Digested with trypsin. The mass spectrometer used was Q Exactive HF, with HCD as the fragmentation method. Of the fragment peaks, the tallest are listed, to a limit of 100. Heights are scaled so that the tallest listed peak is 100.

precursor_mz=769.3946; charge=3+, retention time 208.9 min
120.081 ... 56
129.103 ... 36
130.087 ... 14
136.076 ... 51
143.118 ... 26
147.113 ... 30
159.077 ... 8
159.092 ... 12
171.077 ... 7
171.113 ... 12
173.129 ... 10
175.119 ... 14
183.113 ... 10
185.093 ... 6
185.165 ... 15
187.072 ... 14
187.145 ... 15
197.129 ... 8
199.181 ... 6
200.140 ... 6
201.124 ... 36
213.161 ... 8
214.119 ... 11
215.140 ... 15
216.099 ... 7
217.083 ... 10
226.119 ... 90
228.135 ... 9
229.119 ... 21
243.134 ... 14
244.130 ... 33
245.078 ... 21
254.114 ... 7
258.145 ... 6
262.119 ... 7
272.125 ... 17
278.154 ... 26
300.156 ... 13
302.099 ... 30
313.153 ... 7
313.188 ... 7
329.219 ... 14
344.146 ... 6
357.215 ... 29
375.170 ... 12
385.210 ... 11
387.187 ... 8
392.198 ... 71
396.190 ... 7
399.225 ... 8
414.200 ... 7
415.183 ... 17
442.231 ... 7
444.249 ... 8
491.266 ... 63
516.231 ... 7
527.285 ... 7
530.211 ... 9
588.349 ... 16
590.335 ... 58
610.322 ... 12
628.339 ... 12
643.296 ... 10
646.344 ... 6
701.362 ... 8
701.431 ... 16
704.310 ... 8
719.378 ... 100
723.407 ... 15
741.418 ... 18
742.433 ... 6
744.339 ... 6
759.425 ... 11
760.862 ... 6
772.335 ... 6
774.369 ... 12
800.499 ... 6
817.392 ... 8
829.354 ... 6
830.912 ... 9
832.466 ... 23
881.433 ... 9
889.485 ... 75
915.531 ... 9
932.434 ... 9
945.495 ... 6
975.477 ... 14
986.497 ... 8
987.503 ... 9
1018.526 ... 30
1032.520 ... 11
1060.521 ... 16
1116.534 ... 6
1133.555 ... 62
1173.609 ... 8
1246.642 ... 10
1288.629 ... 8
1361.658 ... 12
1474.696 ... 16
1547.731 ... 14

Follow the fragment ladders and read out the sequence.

Charge 3+ and m/z 769.3946 put the neutral mass of the precursor at 2305.162 Da.

y ladder as read from the C-terminus, with water plus a proton (19.018) as the base:
y1 147.113: +128.095 = K
y2 278.154: +131.041 = M
y3 392.198: +114.044 = N
y4 491.266: +99.068 = V
y5 590.335: +99.069 = V
y6 719.378: +129.043 = E
y7 832.466: +113.088 = L/I
y8 889.485: +57.019 = G
y9 1018.526: +129.041 = E
y10 1133.555: +115.029 = D
y11 1246.642: +113.087 = L/I
y12 1361.658: +115.016 = D
y? 1547.731: +186.073 = possibly W, or A + D, or E + G
Step from the final y ion to the whole peptide (MH+): 758.44 = a gap (residues unknown)

For the b series, read from the N-terminus and start from a proton (1.007):
b? 244.130: +243.123 = possibly D + K, or R + S
b? 357.215: +113.085 = L/I
b? 444.249: +87.034 = S
b? 646.344: +202.095 = possibly A + M, or T + T
b? 759.425: +113.081 = L/I
b? 945.495: +186.070 = possibly W, or A + D, or E + G
b? 1060.521: +115.026 = D
b? 1173.609: +113.088 = L/I
b? 1288.629: +115.020 = D
b? 1474.696: +186.067 = possibly W, or A + D, or E + G

Combined: <gap 243.123>LS<gap 202.095>L<gap 186.070>DLDEGLEVVNMK. These steps give only the mass of each gap. L stands for leucine or isoleucine, which have the same mass.

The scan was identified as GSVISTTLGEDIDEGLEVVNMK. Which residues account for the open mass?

243.123: GSV, 243.122 by calculation
202.095: TT, 202.095 by calculation
186.070: GE, 186.064 by calculation
Whole peptide: calculated 2305.136 Da, measured 2305.162.

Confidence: high
Labelled peaks:
  129.103 y1-H2O
  130.087 y1-NH3
  143.118 LG-CO internal
  147.113 y1
  159.077 GE-CO internal
  171.113 LG internal
  173.129 IS-CO internal
  183.113 IS-H2O internal
  185.165 VI-CO internal
  187.072 GE internal
  187.145 TL-CO internal
  197.129 TL-H2O internal
  201.124 IS internal
  213.161 VI internal
  214.119 VN internal
  215.140 TL internal
  217.083 ED-CO internal
  226.119 b3-H2O
  229.119 DI internal
  243.134 LE internal
  244.130 b3
  245.078 ED internal
  278.154 y2
  300.156 LGE internal
  302.099 GED internal
  313.188 VVN internal
  329.219 a4
  344.146 DID internal
  357.215 b4
  375.170 y3-NH3
  392.198 y3
  399.225 GLEV internal
  415.183 LGED internal
  442.231 EVVN internal
  444.249 b5
  491.266 y4
  527.285 b6-H2O
  590.335 y5
  646.344 b7
  701.362 y6-H2O
  719.378 y6
  741.418 b8-H2O
  759.425 b8
  774.369 y14++
  830.912 y15++
  832.466 y7
  881.433 y16++
  889.485 y8
  945.495 b10
  975.477 y18++
  1018.526 y9
  1032.520 a11
  1060.521 b11
  1116.534 y10-NH3
  1133.555 y10
  1173.609 b12
  1246.642 y11
  1288.629 b13
  1361.658 y12
  1474.696 b15
  1547.731 y14